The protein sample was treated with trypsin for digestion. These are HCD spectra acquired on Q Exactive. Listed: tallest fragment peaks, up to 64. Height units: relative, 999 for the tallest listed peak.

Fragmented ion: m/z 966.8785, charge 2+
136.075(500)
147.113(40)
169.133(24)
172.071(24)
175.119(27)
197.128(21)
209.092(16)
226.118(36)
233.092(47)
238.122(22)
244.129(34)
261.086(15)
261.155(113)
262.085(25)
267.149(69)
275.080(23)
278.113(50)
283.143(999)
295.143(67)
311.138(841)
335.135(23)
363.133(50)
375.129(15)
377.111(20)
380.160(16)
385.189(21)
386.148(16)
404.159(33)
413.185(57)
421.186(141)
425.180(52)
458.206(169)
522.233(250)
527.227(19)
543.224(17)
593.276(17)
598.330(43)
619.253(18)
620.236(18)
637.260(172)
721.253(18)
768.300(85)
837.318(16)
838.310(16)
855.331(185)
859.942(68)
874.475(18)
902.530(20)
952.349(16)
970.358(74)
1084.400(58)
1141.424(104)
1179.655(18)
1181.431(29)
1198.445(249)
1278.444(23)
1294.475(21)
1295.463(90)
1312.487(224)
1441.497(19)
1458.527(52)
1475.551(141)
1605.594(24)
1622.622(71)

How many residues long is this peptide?
Length: 16 residues.

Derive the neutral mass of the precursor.
1931.742 Da, obtained as 2 × (m/z − 1.00728).

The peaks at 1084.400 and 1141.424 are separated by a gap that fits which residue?
A gap of 57.024 fits glycine (G), residue mass 57.021.

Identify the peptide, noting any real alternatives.
YFFYNGGNDSMDTC[Carbamidomethyl]NK
Reliability: secure
Lower-ranked matches: none

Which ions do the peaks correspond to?
- y1 +K, 147.113
- y2 +N, 261.155
- y3 +C[Carbamidomethyl], 421.186
- y4 +T, 522.233
- y5 +D, 637.260
- y6 +M, 768.300
- y7 +S, 855.331
- y8 +D, 970.358
- y9 +N, 1084.400
- y10 +G, 1141.424
- y11 +G, 1198.445
- y12 +N, 1312.487
- y13 +Y, 1475.551
- y14 +F, 1622.622
- b2 +YF, 311.138
- b3 +F, 458.206
- y2-17, 244.129
- y3-17, 404.159
- y5-18, 619.253
- y5-17, 620.236
- y7-18, 837.318
- y7-17, 838.310
- y8-18, 952.349
- y12-18, 1294.475
- y12-17, 1295.463
- y13-17, 1458.527
- y14-17, 1605.594
- a2, 283.143
- internal NG, 172.071
- internal TC[Carbamidomethyl], 262.085
- internal FF-28, 267.149
- internal C[Carbamidomethyl]N, 275.080
- internal YN, 278.113
- internal FF, 295.143
- internal YNG, 335.135
- internal DTC[Carbamidomethyl], 377.111
- internal FYN, 425.180
- Y immonium, 136.075

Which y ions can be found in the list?
y1, y2, y3, y4, y5, y6, y7, y8, y9, y10, y11, y12, y13 and y14.

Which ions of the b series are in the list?
b2 and b3.

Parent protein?
Pyrophosphate--fructose 6-phosphate 1-phosphotransferase (pfp, A3DCA6, Acetivibrio thermocellus), residues 108 to 123 (other genes whose proteins hold it: 1).